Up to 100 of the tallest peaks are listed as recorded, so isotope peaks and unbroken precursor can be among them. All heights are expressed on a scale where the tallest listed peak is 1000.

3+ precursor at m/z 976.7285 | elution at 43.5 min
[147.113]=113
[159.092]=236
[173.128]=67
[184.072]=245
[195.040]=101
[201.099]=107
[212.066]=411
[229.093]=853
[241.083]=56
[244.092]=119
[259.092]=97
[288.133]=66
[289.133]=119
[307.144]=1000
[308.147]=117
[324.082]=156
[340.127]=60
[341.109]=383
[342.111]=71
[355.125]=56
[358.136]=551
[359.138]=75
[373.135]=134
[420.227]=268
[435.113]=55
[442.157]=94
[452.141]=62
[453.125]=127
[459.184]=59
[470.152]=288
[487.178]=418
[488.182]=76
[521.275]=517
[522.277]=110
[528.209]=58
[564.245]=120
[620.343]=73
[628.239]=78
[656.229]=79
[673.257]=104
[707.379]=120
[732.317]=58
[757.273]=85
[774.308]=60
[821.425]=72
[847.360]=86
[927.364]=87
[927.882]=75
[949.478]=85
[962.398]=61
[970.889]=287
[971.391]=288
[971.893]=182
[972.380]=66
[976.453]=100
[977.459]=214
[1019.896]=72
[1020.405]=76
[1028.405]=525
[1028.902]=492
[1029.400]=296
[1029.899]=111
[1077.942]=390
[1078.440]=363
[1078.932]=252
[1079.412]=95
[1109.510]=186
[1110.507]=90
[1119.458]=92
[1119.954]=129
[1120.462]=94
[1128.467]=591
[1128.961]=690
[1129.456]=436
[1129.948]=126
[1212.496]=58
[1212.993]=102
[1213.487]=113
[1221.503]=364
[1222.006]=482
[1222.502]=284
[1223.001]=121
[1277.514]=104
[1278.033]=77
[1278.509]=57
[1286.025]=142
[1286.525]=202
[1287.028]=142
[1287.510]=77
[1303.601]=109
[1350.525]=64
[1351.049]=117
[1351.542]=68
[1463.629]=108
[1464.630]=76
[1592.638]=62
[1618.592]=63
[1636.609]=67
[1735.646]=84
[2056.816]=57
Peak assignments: y1+ = 147.11; imm. W = 159.09; a2+ = 201.10; b2-NH3+ = 212.07; b2+ = 229.09; int(EE-H2O) = 241.08; int(NE) = 244.09; int(EE) = 259.09; int(WT) = 288.13; y2-H2O+ = 289.13; y2+ = 307.14; y2+ iso1 = 308.15; b3-H2O+ = 340.13; b3-NH3+ = 341.11; b3-NH3+ iso1 = 342.11; int(NEE-H2O) = 355.13; b3+ = 358.14; b3+ iso1 = 359.14; int(NEE) = 373.14; y3+ = 420.23; a4+ = 459.18; b4-NH3+ = 470.15; b4+ = 487.18; b4+ iso1 = 488.18; y4+ = 521.28; y4+ iso1 = 522.28; y5+ = 620.34; b5-NH3+ = 656.23; b5+ = 673.26; y6+ = 707.38; y11++ = 732.32; b6-NH3+ = 757.27; b6+ = 774.31; y7+ = 821.43; y13++ = 847.36; y14++ = 927.36; y8+ = 949.48; y15++ = 970.89; y15++ iso1 = 971.39; y15++ iso2 = 971.89; y16-NH3++ = 1019.90; y16-NH3++ iso1 = 1020.41; y16++ = 1028.41; y16++ iso1 = 1028.90; y16++ iso2 = 1029.40; y16++ iso3 = 1029.90; y17++ = 1077.94; y17++ iso1 = 1078.44; y17++ iso2 = 1078.93; y9+ = 1109.51; y9+ iso1 = 1110.51; y18-H2O++ = 1119.46; y18-H2O++ iso1 = 1119.95; y18-H2O++ iso2 = 1120.46; y18++ = 1128.47; y18++ iso1 = 1128.96; y18++ iso2 = 1129.46; y18++ iso3 = 1129.95; y19-H2O++ = 1212.50; y19-NH3++ = 1212.99; y19-NH3++ iso1 = 1213.49; y19++ = 1221.50; y19++ iso1 = 1222.01; y19++ iso2 = 1222.50; y19++ iso3 = 1223.00; y20-NH3++ = 1277.51; y20++ = 1286.03; y20++ iso1 = 1286.53; y20++ iso2 = 1287.03; y10+ = 1303.60; y21++ = 1350.53; y11+ = 1463.63; y11+ iso1 = 1464.63
Proposed peptides:
  NNEEWTVDSC(cam)TEC(cam)H(cam)C(cam)QNSVTIC(cam)K | strong
PTMs: carbamidomethylation on C10, carbamidomethylation on C13, carbamidomethylation on H14, carbamidomethylation on C15 and carbamidomethylation on C22
Molecular formula: C115H178N36O46S4
Bonds covered: 20 of 22
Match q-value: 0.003
Protein: Thrombospondin-1 (Thbs1, P35441)
Residues: 327-349
Organism: Mus musculus
Measured neutral mass: 2927.164 Da
Residues the ladder does not order: T11-E12

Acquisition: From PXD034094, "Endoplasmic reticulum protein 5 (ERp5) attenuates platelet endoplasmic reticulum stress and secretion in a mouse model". Organism(s): Mus musculus. Conditions of this sample: genotype: wild type; material: platelet releasate; treatment: thrombin 0.5 U/ml; time: 5 min; sex: male. Protease used: trypsin. Recorded with HCD fragmentation (instrument: Q Exactive HF).